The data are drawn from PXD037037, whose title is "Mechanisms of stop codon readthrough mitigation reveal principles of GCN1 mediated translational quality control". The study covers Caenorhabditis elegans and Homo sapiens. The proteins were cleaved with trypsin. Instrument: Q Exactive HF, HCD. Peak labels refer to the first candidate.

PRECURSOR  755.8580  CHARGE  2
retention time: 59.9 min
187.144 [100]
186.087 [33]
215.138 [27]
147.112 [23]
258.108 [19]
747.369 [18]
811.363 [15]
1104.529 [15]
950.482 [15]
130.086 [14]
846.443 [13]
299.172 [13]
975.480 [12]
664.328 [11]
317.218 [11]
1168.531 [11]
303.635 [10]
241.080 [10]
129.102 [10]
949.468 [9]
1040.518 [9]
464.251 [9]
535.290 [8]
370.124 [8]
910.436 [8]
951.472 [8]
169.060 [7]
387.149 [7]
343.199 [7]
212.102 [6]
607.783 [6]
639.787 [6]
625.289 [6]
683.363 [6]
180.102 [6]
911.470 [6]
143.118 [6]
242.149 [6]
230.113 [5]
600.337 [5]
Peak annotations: 129.102 -> y1-H2O; 130.086 -> y1-NH3; 147.112 -> y1; 187.144 -> a2; 215.138 -> b2; 230.113 -> int QE-CO; 242.149 -> int LQ; 258.108 -> int QE; 317.218 -> y3; 343.199 -> b3; 387.149 -> int QEE; 464.251 -> y4; 535.290 -> y5; 600.337 -> y6-CH4SO; 639.787 -> y11-H2O++; 664.328 -> y6; 747.369 -> y7-CH4SO; 811.363 -> y7; 910.436 -> y8; 975.480 -> y9-CH4SO; 1104.529 -> y10-CH4SO; 1168.531 -> y10
Best match: TLQEEVM(ox)EAM(ox)GIK
Certainty: high
Modifications: oxidation on M7 and oxidation on M10
Matched intensity: 66%
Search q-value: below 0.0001
Protein: Large ribosomal subunit protein uL24m (MRPL24, Q96A35)
Protein positions: 193-205
Species: Homo sapiens
Precursor neutral mass: 1509.701 Da